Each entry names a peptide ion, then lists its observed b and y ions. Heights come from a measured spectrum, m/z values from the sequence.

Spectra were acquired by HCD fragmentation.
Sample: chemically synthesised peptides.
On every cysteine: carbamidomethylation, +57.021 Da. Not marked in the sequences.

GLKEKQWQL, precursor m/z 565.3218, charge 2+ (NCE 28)
{132.1019, 8} "y1+"
{171.1128, 24} "b2+"
{260.1605, 26} "y2+"
{299.2078, 10} "b3+"
{342.7056, 4} "b6++"
{428.2504, 30} "b4+"
{435.7452, 24} "b7++"
{446.2398, 15} "y3+"
{480.2691, 100} "y7++"
{499.7745, 80} "b8++"
{536.8111, 10} "y8++"
{574.2984, 6} "y4+"
{684.4039, 30} "b6+"
{702.3933, 23} "y5+"
{831.4359, 45} "y6+"
{870.4832, 31} "b7+"
{959.5309, 30} "y7+"
{998.5418, 5} "b8+"

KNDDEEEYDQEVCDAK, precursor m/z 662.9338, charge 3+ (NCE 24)
{147.1128, 10} "y1+"
{218.1499, 15} "y2+"
{243.1452, 2} "b2+"
{247.1074, 2} "y4++"
{296.6416, 5} "y5++"
{333.1768, 15} "y3+"
{358.1721, 3} "b3+"
{361.1629, 1} "y6++"
{366.1458, 3} "b6++"
{425.1922, 11} "y7++"
{430.6671, 8} "b7++"
{473.1991, 8} "b4+"
{482.7057, 9} "y8++"
{493.2075, 57} "y4+"
{512.1987, 4} "b8++"
{564.2373, 14} "y9++"
{569.7122, 13} "b9++"
{592.2759, 70} "y5+"
{602.2416, 20} "b5+"
{633.7415, 8} "b10++"
{698.2628, 18} "b11++"
{721.3185, 61} "y6+"
{731.2842, 33} "b6+"
{747.7970, 2} "b12++"
{849.3771, 33} "y7+"
{860.3268, 100} "b7+"
{885.3258, 1} "b14++"
{964.4041, 38} "y8+"
{1023.3901, 28} "b8+"
{1127.4674, 9} "y9+"
{1138.4171, 20} "b9+"
{1256.5100, 1} "y10+"
{1266.4757, 6} "b10+"
{1395.5183, 5} "b11+"
{1494.5867, 1} "b12+"

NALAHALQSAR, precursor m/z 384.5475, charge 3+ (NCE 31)
{167.0977, 1} "y3++"
{175.1190, 34} "y1+"
{186.0873, 10} "b2+"
{246.1561, 16} "y2+"
{287.6690, 1} "y5++"
{299.1714, 3} "b3+"
{323.1876, 2} "y6++"
{333.1881, 61} "y3+"
{391.7170, 63} "y7++"
{427.2356, 36} "y8++"
{461.2467, 53} "y4+"
{483.7776, 9} "y9++"
{489.2618, 1} "b10++"
{574.3307, 53} "y5+"
{578.3045, 1} "b6+"
{645.3679, 100} "y6+"
{782.4268, 16} "y7+"
{853.4639, 7} "y8+"

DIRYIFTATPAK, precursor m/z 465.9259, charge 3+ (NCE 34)
{147.1128, 36} "y1+"
{158.1050, 2} "y3++"
{193.1133, 2} "b3++"
{218.1499, 15} "y2+"
{229.1183, 10} "b2+"
{315.2027, 100} "y3+"
{368.2054, 5} "y7++"
{385.2194, 30} "b3+"
{416.2504, 29} "y4+"
{455.2451, 2} "b7++"
{487.2875, 24} "y5+"
{548.2827, 48} "b4+"
{584.3297, 4} "y10++"
{588.3351, 43} "y6+"
{661.3668, 65} "b5+"
{735.4036, 16} "y7+"
{808.4352, 18} "b6+"
{909.4828, 2} "b7+"
{980.5200, 2} "b8+"

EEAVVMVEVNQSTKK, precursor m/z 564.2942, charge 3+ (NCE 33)
{147.1128, 19} "y1+"
{259.0925, 21} "b2+"
{275.2078, 9} "y2+"
{330.1296, 12} "b3+"
{353.1981, 1} "y6++"
{376.2554, 9} "y3+"
{402.7323, 8} "y7++"
{429.1980, 6} "b4+"
{463.2875, 18} "y4+"
{467.2536, 19} "y8++"
{516.7878, 65} "y9++"
{528.2664, 4} "b5+"
{582.3081, 91} "y10++"
{591.3461, 11} "y5+"
{631.8423, 100} "y11++"
{659.3069, 4} "b6+"
{681.3765, 18} "y12++"
{705.3890, 52} "y6+"
{716.8951, 17} "y13++"
{758.3753, 3} "b7+"
{772.8849, 1} "b14++"
{781.4163, 2} "y14++"
{804.4574, 54} "y7+"
{933.5000, 97} "y8+"
{1032.5684, 69} "y9+"
{1163.6089, 26} "y10+"
{1262.6772, 6} "y11+"

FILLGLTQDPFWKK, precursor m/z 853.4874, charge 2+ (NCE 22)
{147.1128, 21} "y1+"
{261.1598, 51} "b2+"
{374.2438, 54} "b3+"
{487.3279, 30} "b4+"
{544.3494, 19} "b5+"
{657.4334, 23} "b6+"
{666.8691, 22} "y11++"
{705.4083, 100} "y5+"
{723.4112, 81} "y12++"
{820.4352, 26} "y6+"
{948.4938, 34} "y7+"
{1001.5666, 66} "b9+"
{1049.5415, 25} "y8+"
{1219.6470, 50} "y10+"
{1332.7311, 31} "y11+"

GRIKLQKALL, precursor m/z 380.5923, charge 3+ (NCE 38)
{132.1019, 100} "y1+"
{214.1299, 91} "b2+"
{228.1581, 3} "b4++"
{245.1860, 7} "y2+"
{284.7001, 23} "b5++"
{327.2139, 34} "b3+"
{348.7294, 6} "b6++"
{412.7769, 22} "b7++"
{444.3181, 4} "y4+"
{448.2954, 31} "b8++"
{455.3089, 79} "b4+"
{568.3929, 28} "b5+"
{696.4515, 43} "b6+"
{824.5465, 14} "b7+"